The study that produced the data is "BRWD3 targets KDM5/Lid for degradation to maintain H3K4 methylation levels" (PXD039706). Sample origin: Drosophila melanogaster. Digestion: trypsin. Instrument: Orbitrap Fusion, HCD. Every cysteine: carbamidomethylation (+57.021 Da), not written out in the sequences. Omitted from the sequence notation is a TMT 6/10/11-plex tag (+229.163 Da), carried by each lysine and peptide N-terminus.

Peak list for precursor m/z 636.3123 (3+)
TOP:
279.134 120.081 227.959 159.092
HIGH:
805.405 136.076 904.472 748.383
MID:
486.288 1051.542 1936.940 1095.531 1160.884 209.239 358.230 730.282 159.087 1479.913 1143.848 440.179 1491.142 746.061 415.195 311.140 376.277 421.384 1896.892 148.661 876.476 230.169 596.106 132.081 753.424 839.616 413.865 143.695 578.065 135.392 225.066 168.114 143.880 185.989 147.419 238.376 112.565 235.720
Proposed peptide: QQFDGVFYEWVPY - 99%
Modified residues: only the fixed ones
Molecular formula: C91[13C]4H124N17[15N]O24
Theoretical neutral mass: 1905.9140 Da
Error: +0.5 ppm
Share of listed intensity explained: 55%
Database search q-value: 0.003
Measured neutral mass: 1905.915 Da
Specificity: one end was not made by the enzyme
Residues the ladder does not order: F3-D4, Y8-V11, P12-Y13
Fragment annotation:
279.134: y2
358.230: b1
486.288: b2
748.383: b4
805.405: b5
904.472: b6
1051.542: b7
876.476: a6
311.140: internal-FY
415.195: internal-EWV
440.179: internal-FYE
120.081: F immonium
136.076: Y immonium
159.092: W immonium
230.169: cleaved tag